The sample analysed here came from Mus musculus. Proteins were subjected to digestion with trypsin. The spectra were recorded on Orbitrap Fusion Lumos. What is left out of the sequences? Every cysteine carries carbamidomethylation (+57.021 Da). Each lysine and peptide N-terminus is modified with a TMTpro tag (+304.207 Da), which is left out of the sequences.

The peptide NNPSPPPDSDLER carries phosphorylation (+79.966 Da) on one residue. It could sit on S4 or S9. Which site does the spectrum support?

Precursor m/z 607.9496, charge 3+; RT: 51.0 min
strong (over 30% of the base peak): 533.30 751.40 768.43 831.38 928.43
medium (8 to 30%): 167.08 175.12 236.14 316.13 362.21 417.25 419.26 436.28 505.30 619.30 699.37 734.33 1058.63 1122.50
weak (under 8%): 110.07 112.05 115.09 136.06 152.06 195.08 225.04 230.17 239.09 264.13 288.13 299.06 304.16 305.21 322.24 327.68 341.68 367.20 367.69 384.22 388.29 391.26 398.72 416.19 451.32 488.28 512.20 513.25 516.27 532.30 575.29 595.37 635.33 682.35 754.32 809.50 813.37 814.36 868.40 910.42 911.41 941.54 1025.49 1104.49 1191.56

Modification at S4 explains y5 at 619.30, y7 at 831.38 and y8 at 928.43; modification at S9 does not. The residue carrying it is S4: NNPS[Phospho]PPPDSDLER.

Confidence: 0.99
Interpreted peaks:
175.12  y1
304.16  y2
305.21  intact tag
391.26  a1
416.19  y7^2
417.25  y3
419.26  b1
505.30  a2
512.20  int. PPDSD
513.25  y9^2
516.27  b2-NH3
533.30  b2
575.29  precursor-H3PO4^3
619.30  y5
699.37  b4-H3PO4
734.33  y6
813.37  y7-H2O
814.36  y7-NH3
831.38  y7
910.42  y8-H2O
911.41  y8-NH3
928.43  y8
1025.49  y9
1191.56  y11-H3PO4